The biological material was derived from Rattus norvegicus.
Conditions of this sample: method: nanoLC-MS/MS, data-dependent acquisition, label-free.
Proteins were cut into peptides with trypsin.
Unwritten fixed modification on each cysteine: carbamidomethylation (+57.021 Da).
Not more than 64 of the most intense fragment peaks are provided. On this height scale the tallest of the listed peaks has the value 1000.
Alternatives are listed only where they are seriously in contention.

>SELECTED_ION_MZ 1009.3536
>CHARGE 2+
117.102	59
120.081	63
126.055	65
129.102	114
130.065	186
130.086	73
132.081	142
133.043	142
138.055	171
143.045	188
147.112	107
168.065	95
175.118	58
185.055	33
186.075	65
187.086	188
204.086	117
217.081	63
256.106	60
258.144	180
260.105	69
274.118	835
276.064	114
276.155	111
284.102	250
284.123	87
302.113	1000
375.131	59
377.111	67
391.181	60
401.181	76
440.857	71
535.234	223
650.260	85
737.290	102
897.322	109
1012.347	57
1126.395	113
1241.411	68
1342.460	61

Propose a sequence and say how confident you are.
DWVCDTDNDCSDGSDEK
Assignment confidence: 99%

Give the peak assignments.
147.112 y1; 276.155 y2; 391.181 y3; 535.234 y5; 650.260 y6; 737.290 y7; 897.322 y8; 1012.347 y9; 1126.395 y10; 1241.411 y11; 1342.460 y12; 302.113 b2; 401.181 b3; 129.102 y1-H2O; 130.086 y1-NH3; 258.144 y2-H2O; 284.102 b2-H2O; 274.118 a2; 217.081 int DT; 260.105 int VC; 276.064 int CD; 375.131 int VCD; 377.111 int CDT; 133.043 imm C(cam)

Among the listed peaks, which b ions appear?
b2 and b3.

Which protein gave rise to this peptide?
Low-density lipoprotein receptor-related protein 2 (Lrp2, P98158), residues 1126 to 1142 (shared; other genes: 1).